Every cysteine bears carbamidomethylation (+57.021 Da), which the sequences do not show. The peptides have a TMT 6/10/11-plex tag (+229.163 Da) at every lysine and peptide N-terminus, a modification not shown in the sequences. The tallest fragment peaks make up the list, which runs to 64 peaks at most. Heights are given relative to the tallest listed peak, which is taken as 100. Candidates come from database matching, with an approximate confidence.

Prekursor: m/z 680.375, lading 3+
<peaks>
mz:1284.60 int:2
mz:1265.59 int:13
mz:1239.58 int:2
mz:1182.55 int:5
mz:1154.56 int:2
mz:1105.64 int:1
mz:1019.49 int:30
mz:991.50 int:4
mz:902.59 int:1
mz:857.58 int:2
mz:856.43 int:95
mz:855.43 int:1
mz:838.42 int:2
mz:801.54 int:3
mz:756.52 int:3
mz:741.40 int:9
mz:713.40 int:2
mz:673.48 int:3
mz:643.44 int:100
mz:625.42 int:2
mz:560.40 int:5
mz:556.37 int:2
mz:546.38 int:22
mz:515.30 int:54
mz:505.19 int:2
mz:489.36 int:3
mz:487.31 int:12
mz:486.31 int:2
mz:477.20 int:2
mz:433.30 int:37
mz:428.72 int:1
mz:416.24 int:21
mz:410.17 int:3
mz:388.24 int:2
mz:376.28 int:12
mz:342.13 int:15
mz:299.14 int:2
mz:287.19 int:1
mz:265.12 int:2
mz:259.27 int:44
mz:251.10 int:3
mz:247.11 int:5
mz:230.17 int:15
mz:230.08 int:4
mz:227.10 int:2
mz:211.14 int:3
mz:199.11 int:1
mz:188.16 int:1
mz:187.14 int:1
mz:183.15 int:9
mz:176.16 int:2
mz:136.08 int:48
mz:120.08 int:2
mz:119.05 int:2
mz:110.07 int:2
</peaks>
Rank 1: GEVPEDYYTIPLGK
Estimated confidence: confident, 99%
Next best: none in contention
Chemical formula: C89[13C]8H149N17[15N]2O28 | Theoretical neutral mass: 2038.1029 Da | Matched intensity: 85% | Bond coverage: 12 of 13 | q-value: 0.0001 | Taxon: Bacillus subtilis | Precursor neutral mass: 2038.103 Da | Stretches of unproven order: P4-E5
Ions assigned: y1 = 376.28 | y2 = 433.30 | y3 = 546.38 | y4 = 643.44 | y5 = 756.52 | y6 = 857.58 | b1 = 287.19 | b2 = 416.24 | b3 = 515.30 | b5 = 741.40 | b6 = 856.43 | b7 = 1019.49 | b8 = 1182.55 | y4-H2O = 625.42 | b6-H2O = 838.42 | b9-H2O = 1265.59 | a2 = 388.24 | a3 = 487.31 | a5 = 713.40 | a7 = 991.50 | a8 = 1154.56 | internal IP-CO = 183.15 | internal PE-CO = 199.11 | internal IP = 211.14 | internal PE = 227.10 | internal YT-H2O = 247.11 | internal YT = 265.12 | internal PED = 342.13 | internal PEDY = 505.19 | Imm-Y = 136.08 | tag ion = 230.17

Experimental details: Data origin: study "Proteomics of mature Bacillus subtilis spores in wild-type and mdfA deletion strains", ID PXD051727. Species sampled: Bacillus subtilis PY79. Sample conditions: strain: PY79; material: mature spores; extract: high pH reversed-phase peptide fraction; fraction: 3. The sample was digested using trypsin. Acquired on Orbitrap Fusion.